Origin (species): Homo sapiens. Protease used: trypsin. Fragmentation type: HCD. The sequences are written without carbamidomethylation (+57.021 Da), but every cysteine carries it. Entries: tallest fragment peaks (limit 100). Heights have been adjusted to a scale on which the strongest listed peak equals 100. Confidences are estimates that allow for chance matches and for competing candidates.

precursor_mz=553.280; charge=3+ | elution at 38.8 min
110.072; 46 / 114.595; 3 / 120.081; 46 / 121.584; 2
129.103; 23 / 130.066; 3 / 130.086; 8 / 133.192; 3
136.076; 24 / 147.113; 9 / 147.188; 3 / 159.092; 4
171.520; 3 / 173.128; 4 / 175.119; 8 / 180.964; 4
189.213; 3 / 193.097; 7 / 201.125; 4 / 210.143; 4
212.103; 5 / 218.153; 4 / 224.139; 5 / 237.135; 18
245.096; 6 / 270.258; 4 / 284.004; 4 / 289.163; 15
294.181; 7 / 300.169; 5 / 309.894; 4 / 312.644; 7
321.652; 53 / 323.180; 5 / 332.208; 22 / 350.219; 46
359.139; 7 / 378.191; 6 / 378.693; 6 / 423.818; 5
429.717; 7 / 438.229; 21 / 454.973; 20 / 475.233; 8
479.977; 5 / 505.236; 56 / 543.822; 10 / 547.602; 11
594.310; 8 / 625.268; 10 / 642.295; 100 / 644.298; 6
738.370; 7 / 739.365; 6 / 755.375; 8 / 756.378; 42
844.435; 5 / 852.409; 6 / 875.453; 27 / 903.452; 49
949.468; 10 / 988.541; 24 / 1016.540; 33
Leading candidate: [Acetyl]-KRWENFIHSENR, 98%
Modifications: acetylation on the N-terminus
Calculated mass: 1656.8121 Da
Intensity explained: 60%
Cleavages seen: 6 of 11
Protein match: Casein kinase II subunit alpha' (CSNK2A2, P19784)
Position in protein: 280-291
Neutral mass: 1656.818 Da
Peak assignments: Imm-H 110.072 | Imm-F 120.081 | Imm-W 159.092 | y1+ 175.119 | y2+ 289.163 | y5-H2O++ 312.644 | y5++ 321.652 | y6++ 378.191 | b5++ 378.693 | y4+ 505.236 | parent-NH3+++ 547.602 | y5-NH3+ 625.268 | y5+ 642.295 | b5-H2O+ 738.370 | y6+ 755.375 | b5+ 756.378 | a6+ 875.453 | b6+ 903.452 | a7+ 988.541 | b7+ 1016.540